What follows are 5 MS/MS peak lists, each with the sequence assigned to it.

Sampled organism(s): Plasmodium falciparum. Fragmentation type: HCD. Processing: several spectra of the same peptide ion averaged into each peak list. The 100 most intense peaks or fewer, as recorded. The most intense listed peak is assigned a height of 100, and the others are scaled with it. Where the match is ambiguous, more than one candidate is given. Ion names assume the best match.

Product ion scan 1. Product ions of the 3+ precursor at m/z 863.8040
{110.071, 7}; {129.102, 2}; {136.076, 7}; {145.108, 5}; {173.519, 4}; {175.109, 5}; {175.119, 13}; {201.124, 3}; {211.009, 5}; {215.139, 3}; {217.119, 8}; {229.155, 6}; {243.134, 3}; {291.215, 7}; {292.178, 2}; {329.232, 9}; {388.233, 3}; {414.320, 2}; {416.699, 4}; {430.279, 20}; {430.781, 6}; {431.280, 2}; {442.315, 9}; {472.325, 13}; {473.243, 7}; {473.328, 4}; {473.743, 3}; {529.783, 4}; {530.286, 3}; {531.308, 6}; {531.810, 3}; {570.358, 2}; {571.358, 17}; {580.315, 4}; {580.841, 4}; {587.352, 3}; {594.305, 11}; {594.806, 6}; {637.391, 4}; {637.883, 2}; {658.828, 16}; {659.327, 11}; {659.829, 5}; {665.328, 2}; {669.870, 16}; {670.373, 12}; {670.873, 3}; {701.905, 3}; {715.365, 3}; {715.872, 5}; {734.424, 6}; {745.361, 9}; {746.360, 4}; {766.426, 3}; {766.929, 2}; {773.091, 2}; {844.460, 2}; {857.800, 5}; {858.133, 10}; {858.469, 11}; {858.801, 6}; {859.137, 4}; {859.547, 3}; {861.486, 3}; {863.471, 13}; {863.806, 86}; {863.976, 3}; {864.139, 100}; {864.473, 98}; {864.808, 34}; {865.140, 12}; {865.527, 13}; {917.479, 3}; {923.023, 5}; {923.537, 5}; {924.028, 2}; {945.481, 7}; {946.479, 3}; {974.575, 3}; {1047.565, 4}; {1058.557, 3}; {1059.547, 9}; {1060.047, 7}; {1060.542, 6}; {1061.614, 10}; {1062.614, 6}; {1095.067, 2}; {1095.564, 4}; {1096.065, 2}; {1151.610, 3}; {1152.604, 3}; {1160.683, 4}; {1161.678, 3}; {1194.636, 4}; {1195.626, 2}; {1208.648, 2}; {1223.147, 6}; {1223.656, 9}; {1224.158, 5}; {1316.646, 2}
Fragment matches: 864.139 is prec^3 M+1, 864.473 is prec^3 M+2, 863.806 is prec^3, 864.808 is prec^3 M+3, 430.279 is y6^2, 658.828 is b10^2, 472.325 is y4, 175.119 is y1, 659.327 is b10^2 M+1, 858.469 is prec-NH3^3 M+1, 594.305 is b9^2, 858.133 is prec-NH3^3, 1061.614 is y8, 745.361 is b5, 1059.547 is b16^2, 1060.047 is b16^2 M+1, 945.481 is b7, 473.243 is b7^2, 531.308 is y8^2, 594.806 is b9^2 M+1, 430.781 is y6^2 M+1, 1062.614 is y8 M+1, 1060.542 is b16^2 M+2, 858.801 is prec-NH3^3 M+2, 857.800 is prec-H2O^3, 145.108 is intact tag, 659.829 is b10^2 M+2, 923.537 is y15^2 M+1, 923.023 is y15^2, 715.872 is b11^2 M+1, 859.137 is prec-NH3^3 M+3, 1160.683 is y9, 416.699 is b6^2, 473.328 is y4 M+1, 1095.564 is b17^2 M+1, 637.391 is y10^2, 746.360 is b5 M+1, 580.841 is y9^2, 529.783 is b8^2, 530.286 is b8^2 M+1, 215.139 is internal-IE-CO, 917.479 is a7, 715.365 is b11^2, 1058.557 is b8, 946.479 is b7 M+1, 243.134 is internal-IE, 587.352 is y5, 201.124 is internal-SL, 1161.678 is y9 M+1, 974.575 is y7, 473.743 is b7^2 M+1, 701.905 is y11^2, 388.233 is internal-DK(itraq4), 766.426 is y12^2, 859.547 is y6, 531.810 is y8^2 M+1, 1151.610 is b18^2, 431.280 is y6^2 M+2, 1316.646 is b10, 924.028 is y15^2 M+2, 766.929 is y12^2 M+1, 1095.067 is b17^2, 637.883 is y10^2 M+1, 1096.065 is b17^2 M+2
Peptide: (itraq4)-EREADSLIEELVSDK(itraq4)DAIIR - 99%
Chemical formula: C105[13C]6H189N29[15N]2O39; Order not fixed by the main ion series: E1-D5

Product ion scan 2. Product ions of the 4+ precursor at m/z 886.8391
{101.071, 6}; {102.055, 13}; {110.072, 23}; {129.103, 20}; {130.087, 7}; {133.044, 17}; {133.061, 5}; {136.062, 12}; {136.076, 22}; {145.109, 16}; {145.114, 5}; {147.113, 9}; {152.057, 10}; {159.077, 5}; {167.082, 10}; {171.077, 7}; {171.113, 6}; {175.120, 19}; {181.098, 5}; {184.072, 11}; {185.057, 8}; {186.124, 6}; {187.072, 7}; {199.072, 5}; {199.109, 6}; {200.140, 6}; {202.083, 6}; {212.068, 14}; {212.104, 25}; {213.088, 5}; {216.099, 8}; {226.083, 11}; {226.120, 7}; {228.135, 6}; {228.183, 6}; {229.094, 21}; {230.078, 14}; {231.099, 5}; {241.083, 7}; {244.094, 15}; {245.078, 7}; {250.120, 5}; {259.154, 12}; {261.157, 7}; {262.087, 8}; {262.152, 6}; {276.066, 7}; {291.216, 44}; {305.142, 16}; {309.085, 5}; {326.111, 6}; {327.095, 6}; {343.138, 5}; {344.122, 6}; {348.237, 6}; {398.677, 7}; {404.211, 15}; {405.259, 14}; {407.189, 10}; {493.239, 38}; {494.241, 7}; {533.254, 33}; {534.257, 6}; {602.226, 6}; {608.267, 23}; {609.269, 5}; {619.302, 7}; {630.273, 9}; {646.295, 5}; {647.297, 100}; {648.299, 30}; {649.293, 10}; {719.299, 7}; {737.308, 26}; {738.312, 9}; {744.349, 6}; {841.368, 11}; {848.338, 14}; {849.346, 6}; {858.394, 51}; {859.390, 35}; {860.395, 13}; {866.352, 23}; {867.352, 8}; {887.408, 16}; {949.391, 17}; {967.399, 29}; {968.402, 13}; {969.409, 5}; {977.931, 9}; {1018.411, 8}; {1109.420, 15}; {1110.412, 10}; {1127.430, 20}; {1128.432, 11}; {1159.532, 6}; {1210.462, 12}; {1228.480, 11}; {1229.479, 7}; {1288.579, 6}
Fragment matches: 647.297 is b4, 858.394 is b6, 493.239 is y5, 859.390 is b6 M+1, 533.254 is b3, 648.299 is b4 M+1, 967.399 is y9, 737.308 is y7, 212.104 is internal-NP, 608.267 is y6, 866.352 is y8, 229.094 is internal-NN, 1127.430 is y10, 175.120 is y1, 133.044 is Imm-C(cam), 949.391 is y9-H2O, 145.109 is intact tag, 305.142 is b1, 1109.420 is y10-H2O, 404.211 is b2, 244.094 is internal-EN, 848.338 is y8-H2O, 102.055 is Imm-E, 968.402 is y9 M+1, 860.395 is b6 M+2, 1210.462 is y11-H2O, 226.083 is internal-EN-H2O, 1128.432 is y10 M+1, 1228.480 is y11, 841.368 is b6-NH3, 1110.412 is y10-H2O M+1, 649.293 is b4 M+2, 630.273 is b4-NH3, 738.312 is y7 M+1, 262.087 is internal-TC(cam), 216.099 is internal-EN-CO, 867.352 is y8 M+1, 719.299 is y7-H2O, 494.241 is y5 M+1, 245.078 is internal-ED, 187.072 is internal-DA, 619.302 is a4, 1229.479 is y11 M+1, 276.066 is internal-C(cam)D, 262.152 is y2, 534.257 is b3 M+1, 744.349 is b5, 849.346 is y8-H2O M+1, 171.113 is internal-PT-CO, 199.109 is internal-PT, 159.077 is internal-DA-CO, 343.138 is internal-NNGG, 231.099 is internal-TE, 181.098 is internal-PT-H2O, 609.269 is y6 M+1, 969.409 is y9 M+2, 213.088 is internal-TE-H2O
Peptide: (itraq4)-C(cam)VENPNPTC(pyrocam)NENNGGC(cam)DADATC(cam)TEEDSGSSR - 99%
Taxon: Plasmodium falciparum; Order not fixed by the main ion series: P7-A20, S27-S29

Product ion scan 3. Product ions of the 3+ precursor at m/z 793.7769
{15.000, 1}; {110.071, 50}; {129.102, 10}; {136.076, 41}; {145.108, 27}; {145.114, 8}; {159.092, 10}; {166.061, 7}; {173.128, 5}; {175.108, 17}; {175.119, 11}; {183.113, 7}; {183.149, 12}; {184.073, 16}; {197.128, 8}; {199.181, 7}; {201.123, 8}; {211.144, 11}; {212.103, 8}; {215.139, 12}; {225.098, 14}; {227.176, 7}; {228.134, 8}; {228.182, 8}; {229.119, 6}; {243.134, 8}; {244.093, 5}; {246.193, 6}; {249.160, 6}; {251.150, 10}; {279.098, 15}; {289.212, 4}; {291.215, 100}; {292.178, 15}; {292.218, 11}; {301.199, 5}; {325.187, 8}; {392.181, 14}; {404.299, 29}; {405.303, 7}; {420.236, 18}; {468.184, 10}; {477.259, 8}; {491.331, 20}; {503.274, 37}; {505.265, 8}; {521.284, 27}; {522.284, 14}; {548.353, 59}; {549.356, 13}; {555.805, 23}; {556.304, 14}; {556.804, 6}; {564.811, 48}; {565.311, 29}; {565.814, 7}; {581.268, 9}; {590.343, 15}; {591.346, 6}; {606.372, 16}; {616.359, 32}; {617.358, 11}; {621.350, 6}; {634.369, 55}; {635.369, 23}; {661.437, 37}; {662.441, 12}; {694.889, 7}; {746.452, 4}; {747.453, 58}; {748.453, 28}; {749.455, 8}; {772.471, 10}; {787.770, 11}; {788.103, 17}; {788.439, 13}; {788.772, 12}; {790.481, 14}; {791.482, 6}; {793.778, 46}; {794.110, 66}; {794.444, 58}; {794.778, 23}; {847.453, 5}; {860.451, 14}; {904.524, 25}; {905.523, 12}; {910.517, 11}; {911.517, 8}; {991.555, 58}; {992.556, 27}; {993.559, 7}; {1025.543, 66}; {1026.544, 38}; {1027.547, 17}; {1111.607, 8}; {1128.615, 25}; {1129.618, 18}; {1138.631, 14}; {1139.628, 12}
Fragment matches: 291.215 is y1, 794.110 is prec^3 M+1, 1025.543 is b7, 548.353 is y4, 991.555 is y8, 794.444 is prec^3 M+2, 747.453 is b5, 634.369 is b4, 110.071 is Imm-H, 564.811 is y9^2, 793.778 is prec^3, 136.076 is Imm-Y, 1026.544 is b7 M+1, 503.274 is b3-H2O, 661.437 is y5, 616.359 is b4-H2O, 404.299 is y2, 565.311 is y9^2 M+1, 748.453 is b5 M+1, 992.556 is y8 M+1, 145.108 is intact tag, 521.284 is b3, 904.524 is y7, 1128.615 is y9, 555.805 is y9-H2O^2, 794.778 is prec^3 M+3, 635.369 is b4 M+1, 491.331 is y3, 1129.618 is y9 M+1, 420.236 is b2, 1027.547 is b7 M+2, 788.103 is prec-H2O^3 M+1, 606.372 is a4, 279.098 is internal-YD, 292.178 is b1, 225.098 is internal-HS, 556.304 is y9-H2O^2 M+1, 392.181 is internal-LYD, 1138.631 is b8, 522.284 is b3 M+1, 790.481 is y6, 549.356 is y4 M+1, 788.439 is prec-H2O^3 M+2, 788.772 is prec-H2O^3 M+3, 215.139 is internal-TL, 905.523 is y7 M+1, 662.441 is y5 M+1, 1139.628 is b8 M+1, 617.358 is b4-H2O M+1, 910.517 is b6, 787.770 is prec-H2O^3, 292.218 is y1 M+1, 772.471 is y6-H2O, 251.150 is internal-IH, 468.184 is internal-HSNE, 201.123 is internal-SI, 911.517 is b6 M+1, 197.128 is internal-TL-H2O, 243.134 is internal-EL, 749.455 is b5 M+2, 505.265 is internal-LLYD, 694.889 is b10^2, 993.559 is y8 M+2, 565.814 is y9^2 M+2, 405.303 is y2 M+1, 227.176 is internal-LL, 199.181 is internal-LL-CO, 183.113 is internal-SI-H2O, 556.804 is y9-H2O^2 M+2, 791.482 is y6 M+1, 229.119 is internal-DI, 621.350 is y10^2, 173.128 is internal-SI-CO, 244.093 is internal-NE
Peptide: (itraq4)-FQTLLYDIIHSNELGSIK(itraq4) - 99%
Chemical formula: C104[13C]6H175N25[15N]2O31; Order not fixed by the main ion series: none

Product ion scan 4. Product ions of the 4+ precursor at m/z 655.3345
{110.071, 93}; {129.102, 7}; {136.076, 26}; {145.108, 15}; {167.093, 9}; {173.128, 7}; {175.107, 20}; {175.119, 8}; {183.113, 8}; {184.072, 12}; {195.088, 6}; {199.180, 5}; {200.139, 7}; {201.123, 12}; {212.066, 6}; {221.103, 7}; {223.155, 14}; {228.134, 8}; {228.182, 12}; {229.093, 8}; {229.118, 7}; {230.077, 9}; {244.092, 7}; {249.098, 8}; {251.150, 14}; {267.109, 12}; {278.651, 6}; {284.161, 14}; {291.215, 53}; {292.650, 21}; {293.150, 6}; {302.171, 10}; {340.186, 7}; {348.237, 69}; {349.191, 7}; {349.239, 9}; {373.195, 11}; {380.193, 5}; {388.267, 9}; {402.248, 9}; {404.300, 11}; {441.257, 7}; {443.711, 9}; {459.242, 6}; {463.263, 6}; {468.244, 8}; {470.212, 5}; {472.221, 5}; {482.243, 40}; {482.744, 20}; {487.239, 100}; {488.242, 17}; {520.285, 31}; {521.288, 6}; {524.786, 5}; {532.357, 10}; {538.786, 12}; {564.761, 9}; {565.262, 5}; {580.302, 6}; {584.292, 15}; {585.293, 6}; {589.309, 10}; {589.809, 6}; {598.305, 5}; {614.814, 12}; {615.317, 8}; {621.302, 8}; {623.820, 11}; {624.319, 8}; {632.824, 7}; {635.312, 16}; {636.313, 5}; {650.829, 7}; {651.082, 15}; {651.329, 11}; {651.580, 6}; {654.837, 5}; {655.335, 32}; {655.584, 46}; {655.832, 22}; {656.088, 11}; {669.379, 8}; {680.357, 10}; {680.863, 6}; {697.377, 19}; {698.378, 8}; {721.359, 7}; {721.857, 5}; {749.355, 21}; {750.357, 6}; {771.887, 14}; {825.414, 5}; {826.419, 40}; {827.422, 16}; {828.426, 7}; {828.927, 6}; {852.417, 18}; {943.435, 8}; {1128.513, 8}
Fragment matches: 487.239 is b4, 110.071 is Imm-H, 348.237 is y2, 291.215 is y1, 655.584 is prec^4 M+1, 482.243 is b8^2, 826.419 is b7, 655.335 is prec^4, 520.285 is y4, 655.832 is prec^4 M+2, 749.355 is y6, 482.744 is b8^2 M+1, 697.377 is b6, 488.242 is b4 M+1, 827.422 is b7 M+1, 635.312 is y5, 584.292 is b5, 145.108 is intact tag, 651.082 is prec-NH3^4, 284.161 is internal-LTS-H2O, 771.887 is y14^2, 223.155 is internal-HL-CO, 251.150 is internal-HL, 201.123 is internal-SL, 538.786 is b9^2, 267.109 is internal-EH, 623.820 is b11-H2O^2, 373.195 is b3, 656.088 is prec^4 M+3, 651.329 is prec-NH3^4 M+1, 589.309 is b10^2, 302.171 is internal-LTS, 564.761 is y10^2, 443.711 is y7^2, 167.093 is internal-GH-CO, 230.077 is internal-ND, 349.239 is y2 M+1, 624.319 is b11-H2O^2 M+1, 229.093 is internal-NN, 698.378 is b6 M+1, 249.098 is internal-EH-H2O, 943.435 is y8, 669.379 is a6, 1128.513 is y10, 183.113 is internal-SL-H2O, 621.302 is y11^2, 173.128 is internal-SL-CO, 650.829 is prec-H2O^4, 632.824 is b11^2, 721.359 is y13^2, 340.186 is internal-PLE, 828.426 is b7 M+2, 521.288 is y4 M+1, 589.809 is b10^2 M+1, 459.242 is a4, 750.357 is y6 M+1, 580.302 is b10-H2O^2, 585.293 is b5 M+1, 463.263 is y3, 651.580 is prec-NH3^4 M+2, 195.088 is internal-GH, 636.313 is y5 M+1, 472.221 is y8^2, 598.305 is y16^3, 721.857 is y13^2 M+1, 565.262 is y10^2 M+1, 380.193 is internal-LEH, 470.212 is b4-NH3
Peptide: (itraq4)-GGNNPLEHLTSLLGQGHNDGDGK(itraq4) - 99%
Chemical formula: C104[13C]6H176N34[15N]2O38; Order not fixed by the main ion series: G1-N3, G14-Q15

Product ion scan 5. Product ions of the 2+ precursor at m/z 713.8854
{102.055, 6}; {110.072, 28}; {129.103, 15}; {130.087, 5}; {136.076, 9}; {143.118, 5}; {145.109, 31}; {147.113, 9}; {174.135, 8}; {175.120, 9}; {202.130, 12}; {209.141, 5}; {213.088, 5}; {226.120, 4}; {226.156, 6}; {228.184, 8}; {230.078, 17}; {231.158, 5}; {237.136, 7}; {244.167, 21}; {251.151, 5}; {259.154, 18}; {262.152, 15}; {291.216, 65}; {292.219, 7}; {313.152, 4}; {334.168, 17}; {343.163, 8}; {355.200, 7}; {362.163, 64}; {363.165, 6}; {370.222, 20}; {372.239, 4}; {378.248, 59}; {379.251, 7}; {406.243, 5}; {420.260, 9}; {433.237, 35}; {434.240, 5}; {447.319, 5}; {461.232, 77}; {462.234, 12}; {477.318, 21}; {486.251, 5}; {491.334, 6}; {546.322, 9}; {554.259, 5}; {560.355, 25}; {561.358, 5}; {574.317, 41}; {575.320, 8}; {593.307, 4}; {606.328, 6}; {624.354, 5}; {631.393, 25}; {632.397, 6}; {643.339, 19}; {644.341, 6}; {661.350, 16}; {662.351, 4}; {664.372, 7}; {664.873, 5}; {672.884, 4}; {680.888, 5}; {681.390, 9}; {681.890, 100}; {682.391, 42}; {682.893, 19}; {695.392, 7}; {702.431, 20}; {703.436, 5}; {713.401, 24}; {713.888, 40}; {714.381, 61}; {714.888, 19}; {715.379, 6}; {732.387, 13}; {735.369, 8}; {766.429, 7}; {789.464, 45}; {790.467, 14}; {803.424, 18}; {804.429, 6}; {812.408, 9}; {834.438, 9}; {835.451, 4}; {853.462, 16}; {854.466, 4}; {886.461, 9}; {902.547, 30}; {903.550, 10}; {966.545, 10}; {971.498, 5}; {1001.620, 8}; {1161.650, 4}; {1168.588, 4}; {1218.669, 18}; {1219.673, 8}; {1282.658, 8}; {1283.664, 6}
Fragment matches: 681.890 is prec-CH4SO^2, 461.232 is b3, 291.216 is y1, 362.163 is b2, 714.381 is prec^2 M+1, 378.248 is y2, 789.464 is y7-CH4SO, 682.391 is prec-CH4SO^2 M+1, 574.317 is b4, 713.888 is prec^2, 433.237 is a3, 145.109 is intact tag, 902.547 is y8-CH4SO, 631.393 is y5-CH4SO, 560.355 is y4-CH4SO, 477.318 is y3, 702.431 is y6-CH4SO, 682.893 is prec-CH4SO^2 M+2, 643.339 is b5-H2O, 714.888 is prec^2 M+2, 803.424 is b7, 334.168 is a2, 661.350 is b5, 853.462 is y7, 790.467 is y7-CH4SO M+1, 732.387 is b6, 202.130 is b1, 462.234 is b3 M+1, 966.545 is y8, 903.550 is y8-CH4SO M+1, 546.322 is a4, 886.461 is b8-CH4SO, 575.320 is b4 M+1, 1001.620 is y9-CH4SO, 174.135 is a1, 695.392 is y5, 379.251 is y2 M+1, 766.429 is y6, 292.219 is y1 M+1, 804.429 is b7 M+1, 363.165 is b2 M+1, 715.379 is prec^2 M+3, 632.397 is y5-CH4SO M+1, 644.341 is b5-H2O M+1, 703.436 is y6-CH4SO M+1, 561.358 is y4-CH4SO M+1, 624.354 is y4, 434.240 is a3 M+1, 1161.650 is y10-CH4SO, 662.351 is b5 M+1, 854.466 is y7 M+1
Peptide: (itraq4)-GC(cam)VLSAAM(ox)VSK(itraq4) - 99%
Chemical formula: C54[13C]6H107N15[15N]2O18S2; Order not fixed by the main ion series: none